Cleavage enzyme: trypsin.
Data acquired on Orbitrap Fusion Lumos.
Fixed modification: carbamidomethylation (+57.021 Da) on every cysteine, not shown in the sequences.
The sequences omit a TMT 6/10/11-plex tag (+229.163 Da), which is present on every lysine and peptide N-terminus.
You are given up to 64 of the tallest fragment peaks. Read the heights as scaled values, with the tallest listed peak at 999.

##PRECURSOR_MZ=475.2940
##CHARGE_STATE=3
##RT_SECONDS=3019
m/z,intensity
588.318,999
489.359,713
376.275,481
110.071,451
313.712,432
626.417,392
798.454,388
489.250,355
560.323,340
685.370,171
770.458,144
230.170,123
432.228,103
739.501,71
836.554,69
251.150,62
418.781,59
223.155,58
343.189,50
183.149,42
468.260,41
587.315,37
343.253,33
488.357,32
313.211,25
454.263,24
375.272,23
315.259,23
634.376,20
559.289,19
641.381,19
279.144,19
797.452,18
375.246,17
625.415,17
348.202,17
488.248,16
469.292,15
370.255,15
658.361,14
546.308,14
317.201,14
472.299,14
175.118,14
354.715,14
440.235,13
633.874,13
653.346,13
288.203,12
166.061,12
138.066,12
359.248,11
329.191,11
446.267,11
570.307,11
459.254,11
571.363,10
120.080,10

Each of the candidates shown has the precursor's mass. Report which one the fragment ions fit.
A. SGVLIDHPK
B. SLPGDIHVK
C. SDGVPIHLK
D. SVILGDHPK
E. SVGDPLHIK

C - SDGVPIHLK. Series b and y, matched ions: 2 for A, 2 for B, 15 for C, 2 for D and 13 for E.

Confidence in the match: secure, 99%
Peak identities: {"imm. H": 110.07, "internal IH-28": 223.16, "cleaved tag": 230.17, "internal IH": 251.15, "y3^2": 313.71, "b1": 317.20, "internal PIH": 348.20, "y1-17": 359.25, "y4^2": 370.26, "y1": 376.28, "y5^2": 418.78, "b2": 432.23, "b7-18^2": 459.25, "b7^2": 468.26, "prec-18^3": 469.29, "b3": 489.25, "y2": 489.36, "a4": 560.32, "b4-18": 570.31, "b4": 588.32, "y3": 626.42, "b5": 685.37, "y4": 739.50, "a6": 770.46, "b6": 798.45, "y5": 836.55}